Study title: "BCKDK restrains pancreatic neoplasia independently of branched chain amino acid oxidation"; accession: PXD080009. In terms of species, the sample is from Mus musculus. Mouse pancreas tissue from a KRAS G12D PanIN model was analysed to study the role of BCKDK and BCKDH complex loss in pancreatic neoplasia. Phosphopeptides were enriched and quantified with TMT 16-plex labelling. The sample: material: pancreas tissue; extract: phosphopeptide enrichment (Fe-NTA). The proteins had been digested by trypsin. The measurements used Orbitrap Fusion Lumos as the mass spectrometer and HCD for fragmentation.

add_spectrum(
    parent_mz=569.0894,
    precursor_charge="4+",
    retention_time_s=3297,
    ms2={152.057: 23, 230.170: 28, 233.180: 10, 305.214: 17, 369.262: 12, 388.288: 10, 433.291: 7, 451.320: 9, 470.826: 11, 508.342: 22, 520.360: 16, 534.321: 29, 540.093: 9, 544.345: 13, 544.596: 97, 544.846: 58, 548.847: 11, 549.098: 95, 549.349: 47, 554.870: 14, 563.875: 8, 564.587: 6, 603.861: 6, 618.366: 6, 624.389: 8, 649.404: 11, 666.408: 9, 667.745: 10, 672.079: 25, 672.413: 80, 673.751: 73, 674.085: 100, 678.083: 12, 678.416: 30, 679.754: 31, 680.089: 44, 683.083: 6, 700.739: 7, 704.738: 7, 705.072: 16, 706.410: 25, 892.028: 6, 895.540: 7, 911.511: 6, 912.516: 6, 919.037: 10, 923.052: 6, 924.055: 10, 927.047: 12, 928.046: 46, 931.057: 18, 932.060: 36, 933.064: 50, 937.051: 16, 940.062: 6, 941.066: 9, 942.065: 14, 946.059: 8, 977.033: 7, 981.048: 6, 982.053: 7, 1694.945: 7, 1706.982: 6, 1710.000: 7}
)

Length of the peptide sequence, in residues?
It has 9 residues.

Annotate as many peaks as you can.
305.214 tag ion, 369.262 b1++, 433.291 b2++, 451.320 y1, 470.826 y3++, 508.342 y2, 520.360 y4++, 534.321 b4++, 544.596 precursor-H3PO4++++, 544.846 precursor-H3PO4++++ iso1, 554.870 y5-H3PO4++, 564.587 precursor-H2O++++, 603.861 y5++, 618.366 b6-H3PO4++

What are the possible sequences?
{"(tmtpro)-K(tmtpro)QSDS(ph)VK(tmtpro)GK(tmtpro)": "almost certain, 99%"}

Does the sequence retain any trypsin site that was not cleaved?
Missed after K1 and K7; count 2.